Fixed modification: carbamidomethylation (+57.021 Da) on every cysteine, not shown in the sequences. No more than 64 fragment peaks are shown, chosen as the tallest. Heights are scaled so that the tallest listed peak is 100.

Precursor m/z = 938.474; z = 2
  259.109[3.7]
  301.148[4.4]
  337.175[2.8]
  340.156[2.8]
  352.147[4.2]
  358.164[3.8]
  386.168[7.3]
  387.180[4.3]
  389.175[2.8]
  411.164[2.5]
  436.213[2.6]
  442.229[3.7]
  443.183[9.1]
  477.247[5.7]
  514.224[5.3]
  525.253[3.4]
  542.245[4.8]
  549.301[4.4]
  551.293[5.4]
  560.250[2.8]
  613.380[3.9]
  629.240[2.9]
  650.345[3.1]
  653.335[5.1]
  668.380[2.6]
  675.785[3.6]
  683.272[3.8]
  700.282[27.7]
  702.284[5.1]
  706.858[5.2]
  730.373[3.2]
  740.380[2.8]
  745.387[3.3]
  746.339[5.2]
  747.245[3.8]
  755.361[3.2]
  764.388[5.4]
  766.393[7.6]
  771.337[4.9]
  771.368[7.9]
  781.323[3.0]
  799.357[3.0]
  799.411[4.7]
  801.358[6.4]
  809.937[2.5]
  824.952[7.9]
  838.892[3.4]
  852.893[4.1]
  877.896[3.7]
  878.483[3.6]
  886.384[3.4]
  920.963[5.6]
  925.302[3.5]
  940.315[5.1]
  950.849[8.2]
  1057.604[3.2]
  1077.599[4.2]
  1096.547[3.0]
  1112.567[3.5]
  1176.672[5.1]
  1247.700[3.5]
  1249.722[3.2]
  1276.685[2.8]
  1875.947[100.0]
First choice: GAEAGGADAVSLINTLTGMK
P(correct): 0.99
Modified residues: none
Molecular formula: C78H134N22O29S
Share of listed intensity explained: 48%
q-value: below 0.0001
Measured neutral mass: 1874.933 Da
Stretches of unproven order: G1-E3, A4-G5, L16-K20
Matched peaks:
  386.168 b5
  443.183 b6
  514.224 b7
  549.301 y5
  650.345 y6
  700.282 b9
  764.388 y7
  799.357 b10
  809.937 y17 2+
  886.384 b11
  1077.599 y10
  1112.567 b13
  1176.672 y11
  1247.700 y12
  1875.947 p

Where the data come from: Protease: trypsin.